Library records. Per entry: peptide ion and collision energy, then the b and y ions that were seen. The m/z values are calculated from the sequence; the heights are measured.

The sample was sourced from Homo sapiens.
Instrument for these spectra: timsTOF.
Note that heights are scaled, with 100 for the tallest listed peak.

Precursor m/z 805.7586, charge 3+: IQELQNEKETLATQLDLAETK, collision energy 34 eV
• 242.15 : 12 = b2
• 248.16 : 32 = y2
• 371.19 : 35 = b3
• 377.20 : 30 = y3
• 448.24 : 14 = y4
• 484.28 : 19 = b4
• 492.26 : 21 = b8^2
• 509.77 : 40 = y9^2
• 545.29 : 17 = y10^2
• 556.78 : 21 = b9^2
• 561.32 : 24 = y5
• 601.83 : 27 = y11^2
• 607.31 : 100 = b10^2
• 612.34 : 23 = b5
• 663.85 : 34 = b11^2
• 676.35 : 61 = y6
• 699.37 : 36 = b12^2
• 716.88 : 22 = y13^2
• 726.38 : 19 = b6
• 749.89 : 22 = b13^2
• 789.44 : 42 = y7
• 813.92 : 23 = b14^2
• 845.45 : 14 = y15^2
• 855.42 : 28 = b7
• 870.46 : 6 = b15^2
• 902.47 : 22 = y16^2
• 917.49 : 24 = y8
• 927.98 : 19 = b16^2
• 966.50 : 26 = y17^2
• 984.52 : 17 = b17^2
• 1018.54 : 25 = y9
• 1020.04 : 25 = b18^2
• 1023.04 : 23 = y18^2
• 1084.56 : 14 = b19^2
• 1087.56 : 40 = y19^2
• 1089.58 : 27 = y10
• 1112.56 : 19 = b9
• 1135.08 : 14 = b20^2
• 1151.59 : 11 = y20^2
• 1213.61 : 8 = b10
• 1303.71 : 9 = y12
• 1397.73 : 24 = b12

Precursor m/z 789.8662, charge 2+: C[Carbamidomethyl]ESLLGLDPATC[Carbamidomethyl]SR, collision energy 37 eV
• 262.15 : 13 = y2
• 290.08 : 38 = b2
• 377.11 : 93 = b3
• 422.18 : 21 = y3
• 490.20 : 50 = b4
• 594.27 : 27 = y5
• 603.28 : 30 = b5
• 660.30 : 21 = b6
• 691.32 : 100 = y6
• 773.39 : 70 = b7
• 806.35 : 46 = y7
• 888.41 : 59 = b8
• 919.43 : 39 = y8
• 976.45 : 29 = y9
• 1089.54 : 40 = y10
• 1202.62 : 25 = y11
• 1289.65 : 19 = y12

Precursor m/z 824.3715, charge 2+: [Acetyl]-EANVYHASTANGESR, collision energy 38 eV
• 456.21 : 100 = b4
• 734.34 : 98 = y7
• 821.37 : 50 = y8
• 1405.65 : 56 = y13
• 1476.68 : 49 = y14

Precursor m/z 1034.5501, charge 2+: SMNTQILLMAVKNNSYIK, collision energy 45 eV
• 260.20 : 77 = y2
• 423.26 : 100 = y3
• 738.38 : 86 = y6
• 788.40 : 50 = b7
• 901.48 : 48 = b8
• 1036.58 : 64 = y9
• 1167.62 : 40 = y10

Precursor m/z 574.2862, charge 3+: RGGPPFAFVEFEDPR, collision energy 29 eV
• 272.17 : 54 = y2
• 368.20 : 34 = b4
• 516.24 : 37 = y4
• 529.77 : 100 = b10^2
• 603.31 : 54 = b11^2
• 612.33 : 34 = b6
• 663.31 : 36 = y5
• 683.36 : 42 = b7
• 792.35 : 38 = y6
• 830.43 : 21 = b8
• 891.42 : 80 = y7
• 1038.49 : 27 = y8
• 1109.53 : 14 = y9

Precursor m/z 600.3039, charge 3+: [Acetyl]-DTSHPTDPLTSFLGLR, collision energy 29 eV
• 345.22 : 77 = y3
• 346.71 : 91 = y6^2
• 397.23 : 74 = y7^2
• 447.19 : 95 = b8^2
• 458.31 : 72 = y4
• 483.18 : 50 = b4
• 503.73 : 100 = b9^2
• 554.25 : 81 = b10^2
• 605.38 : 49 = y5
• 671.30 : 61 = b12^2
• 692.41 : 34 = y6
• 793.46 : 62 = y7
• 796.31 : 43 = b7
• 893.36 : 26 = b8
• 1006.45 : 37 = b9

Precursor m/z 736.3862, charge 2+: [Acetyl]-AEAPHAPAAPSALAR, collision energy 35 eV
• 314.13 : 78 = b3
• 359.24 : 100 = y3
• 614.36 : 96 = y6
• 858.41 : 58 = b9
• 1297.65 : 68 = b14

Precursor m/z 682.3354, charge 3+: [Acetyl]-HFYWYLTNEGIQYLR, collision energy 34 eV
• 327.15 : 31 = b2
• 338.65 : 53 = b4^2
• 451.27 : 37 = y3
• 490.21 : 24 = b3
• 527.25 : 36 = b7^2
• 547.29 : 42 = y9^2
• 579.32 : 100 = y4
• 676.29 : 23 = b4
• 677.30 : 26 = b10^2
• 692.41 : 24 = y5
• 749.43 : 79 = y6
• 839.35 : 13 = b5
• 878.47 : 39 = y7
• 952.44 : 17 = b6
• 992.52 : 31 = y8
• 1053.48 : 29 = b7
• 1093.56 : 24 = y9
• 1167.53 : 33 = b8
• 1206.65 : 24 = y10
• 1353.59 : 20 = b10
• 1466.67 : 20 = b11

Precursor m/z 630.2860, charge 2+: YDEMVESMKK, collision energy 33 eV
• 275.21 : 13 = y2
• 279.10 : 39 = b2
• 406.25 : 18 = y3
• 408.14 : 72 = b3
• 493.28 : 12 = y4
• 539.18 : 33 = b4
• 622.32 : 16 = y5
• 638.25 : 15 = b5
• 721.39 : 100 = y6
• 767.29 : 3 = b6
• 852.43 : 18 = y7
• 854.32 : 6 = b7
• 981.47 : 80 = y8
• 985.36 : 6 = b8
• 1096.50 : 42 = y9
• 1113.46 : 9 = b9

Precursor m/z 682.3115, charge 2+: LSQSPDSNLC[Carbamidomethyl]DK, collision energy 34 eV
• 262.14 : 77 = y2
• 329.18 : 71 = b3
• 416.21 : 35 = b4
• 422.17 : 23 = y3
• 513.27 : 30 = b5
• 535.25 : 75 = y4
• 628.29 : 27 = b6
• 649.30 : 53 = y5
• 736.33 : 19 = y6
• 851.36 : 27 = y7
• 948.41 : 100 = y8
• 1035.44 : 65 = y9
• 1163.50 : 14 = y10
• 1250.53 : 68 = y11

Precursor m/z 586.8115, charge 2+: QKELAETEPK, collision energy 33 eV
• 244.17 : 50 = y2
• 386.20 : 21 = b3
• 474.26 : 71 = y4
• 499.29 : 27 = b4
• 570.32 : 29 = b5
• 603.30 : 50 = y5
• 674.34 : 53 = y6
• 787.42 : 72 = y7
• 800.41 : 57 = b7
• 916.46 : 100 = y8
• 1026.51 : 16 = b9
• 1044.56 : 31 = y9